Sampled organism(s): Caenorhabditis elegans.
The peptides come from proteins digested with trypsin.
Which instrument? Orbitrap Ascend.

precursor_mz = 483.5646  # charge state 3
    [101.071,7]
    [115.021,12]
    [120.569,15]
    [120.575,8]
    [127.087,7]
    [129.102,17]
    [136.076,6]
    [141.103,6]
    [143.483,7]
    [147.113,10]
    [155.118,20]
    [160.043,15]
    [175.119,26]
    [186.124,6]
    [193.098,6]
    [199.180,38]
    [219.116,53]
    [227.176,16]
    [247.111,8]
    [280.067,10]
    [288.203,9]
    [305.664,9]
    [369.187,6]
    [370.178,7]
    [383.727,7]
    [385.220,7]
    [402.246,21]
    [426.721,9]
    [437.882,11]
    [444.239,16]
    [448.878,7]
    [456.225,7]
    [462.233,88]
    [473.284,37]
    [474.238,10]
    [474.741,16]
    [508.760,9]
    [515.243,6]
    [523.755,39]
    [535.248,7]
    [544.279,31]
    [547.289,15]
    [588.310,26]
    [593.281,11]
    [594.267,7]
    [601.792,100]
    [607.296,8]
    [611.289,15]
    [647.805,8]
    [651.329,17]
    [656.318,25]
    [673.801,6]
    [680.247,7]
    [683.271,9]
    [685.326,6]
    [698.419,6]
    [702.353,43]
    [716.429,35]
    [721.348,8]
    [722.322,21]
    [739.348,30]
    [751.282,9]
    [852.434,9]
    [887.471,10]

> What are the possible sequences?
M[+15.9949]VDAEK[+57.0215]NDANIR
Assignment confidence: high
Other contenders: nothing close

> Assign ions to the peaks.
y1 +R: 175.119
y2 +I: 288.203
y3 +N: 402.246
y4 +A: 473.284
y5 +D: 588.310
y6 +N: 702.353
y7 +K[+57.0215]: 887.471
y7(2+): 444.239
y8(2+) +E: 508.760
y9(2+) +A: 544.279
y10(2+) +D: 601.792
y11(2+) +V: 651.329
b2 +M[+15.9949]V: 247.111
y3-NH3: 385.220
y6-NH3: 685.326
y10-NH3(2+): 593.281
a2: 219.116
parent-CH4SO(3+): 462.233

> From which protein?
Condensin complex subunit 1 (dpy-28, Q9U2M1), residues 1055 to 1066.

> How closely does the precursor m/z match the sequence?
We calculate m/z 483.5648, so the error is -0.4 ppm.

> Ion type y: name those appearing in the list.
y1, y2, y3, y4, y5, y6, y7, y8, y9, y10 and y11.

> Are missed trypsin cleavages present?
No site was missed.